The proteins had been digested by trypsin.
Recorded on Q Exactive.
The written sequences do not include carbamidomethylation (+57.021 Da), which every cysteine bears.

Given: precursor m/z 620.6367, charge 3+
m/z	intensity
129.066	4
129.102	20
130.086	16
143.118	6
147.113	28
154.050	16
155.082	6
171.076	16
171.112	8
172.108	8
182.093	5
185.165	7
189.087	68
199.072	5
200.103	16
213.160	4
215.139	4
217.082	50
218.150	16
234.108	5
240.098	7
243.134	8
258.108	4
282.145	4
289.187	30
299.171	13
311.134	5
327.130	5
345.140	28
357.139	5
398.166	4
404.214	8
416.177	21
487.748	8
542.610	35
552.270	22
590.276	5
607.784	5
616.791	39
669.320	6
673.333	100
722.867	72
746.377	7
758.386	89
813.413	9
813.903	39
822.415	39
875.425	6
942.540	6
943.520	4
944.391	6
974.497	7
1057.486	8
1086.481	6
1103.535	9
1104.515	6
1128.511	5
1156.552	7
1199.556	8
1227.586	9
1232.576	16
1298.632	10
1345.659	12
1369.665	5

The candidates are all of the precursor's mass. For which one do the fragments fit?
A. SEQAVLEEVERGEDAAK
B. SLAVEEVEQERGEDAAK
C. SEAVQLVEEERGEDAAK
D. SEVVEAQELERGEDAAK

Answer: A
Ion matches (b and y): 21 for A, 7 for B, 13 for C and 9 for D.

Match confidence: 99%
Fragment matches: 129.102 (y1-18) | 130.086 (y1-17) | 143.118 (int. AV-28) | 147.113 (y1) | 171.112 (int. AV) | 172.108 (int. QA-28) | 185.165 (int. VL-28) | 189.087 (a2) | 199.072 (b2-18) | 200.103 (int. QA) | 213.160 (int. VL) | 215.139 (int. LE-28) | 217.082 (b2) | 218.150 (y2) | 240.098 (int. EQ-18) | 243.134 (int. LE) | 258.108 (int. EQ) | 289.187 (y3) | 299.171 (int. QAV) | 327.130 (b3-18) | 345.140 (b3) | 398.166 (b4-18) | 404.214 (y4) | 416.177 (b4) | 487.748 (y9(2+)) | 552.270 (y10(2+)) | 590.276 (y6) | 607.784 (y11-18(2+)) | 616.791 (y11(2+)) | 673.333 (y12(2+)) | 722.867 (y13(2+)) | 746.377 (y7) | 758.386 (y14(2+)) | 813.413 (y15-18(2+)) | 813.903 (y15-17(2+)) | 822.415 (y15(2+)) | 875.425 (y8) | 974.497 (y9) | 1103.535 (y10) | 1232.576 (y11) | 1345.659 (y12)